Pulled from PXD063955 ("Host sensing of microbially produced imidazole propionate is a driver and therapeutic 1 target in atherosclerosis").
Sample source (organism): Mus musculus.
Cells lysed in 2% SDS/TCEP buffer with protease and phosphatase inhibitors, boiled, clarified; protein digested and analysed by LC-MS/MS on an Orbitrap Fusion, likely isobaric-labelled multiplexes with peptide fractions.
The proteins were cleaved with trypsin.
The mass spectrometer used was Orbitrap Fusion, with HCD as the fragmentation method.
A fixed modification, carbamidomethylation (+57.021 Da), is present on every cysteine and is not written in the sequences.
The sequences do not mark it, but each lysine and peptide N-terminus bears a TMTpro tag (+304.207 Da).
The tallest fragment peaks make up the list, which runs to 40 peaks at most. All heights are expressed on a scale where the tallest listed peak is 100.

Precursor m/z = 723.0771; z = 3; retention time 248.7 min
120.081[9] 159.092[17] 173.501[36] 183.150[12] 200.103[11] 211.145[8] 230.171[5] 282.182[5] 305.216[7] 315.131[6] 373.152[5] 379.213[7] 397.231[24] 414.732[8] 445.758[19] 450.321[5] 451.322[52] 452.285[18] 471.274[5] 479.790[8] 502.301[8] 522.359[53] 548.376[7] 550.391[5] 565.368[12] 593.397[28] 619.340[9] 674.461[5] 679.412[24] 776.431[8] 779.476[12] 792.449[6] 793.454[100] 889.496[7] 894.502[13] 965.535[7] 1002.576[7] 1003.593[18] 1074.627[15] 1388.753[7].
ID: FINNPLAQADWAAK
ID confidence: almost certain
Modified residues: only the fixed ones | Bonds covered: 12 of 13 | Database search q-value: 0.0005 | Protein match: Myosin-9 (Myh9, Q8VDD5) | Protein's organism: Mus musculus | Measured neutral mass: 2166.209 Da | Specificity: one end was not made by the enzyme
Identified fragments: 793.454 [b4] | 522.359 [y2] | 451.322 [y1] | 593.397 [y3] | 679.412 [b3] | 452.285 [b1] | 1003.593 [b6] | 159.092 [Imm-W] | 1074.627 [b7] | 894.502 [y5] | 565.368 [b2] | 779.476 [y4] | 183.150 [int PL-28] | 200.103 [int AQ] | 120.081 [Imm-F] | 211.145 [int PL] | 776.431 [b4-17] | 1388.753 [b10] | 965.535 [y6] | 305.216 [intact tag] | 315.131 [int QAD] | 282.182 [int PLA] | 373.152 [int ADW]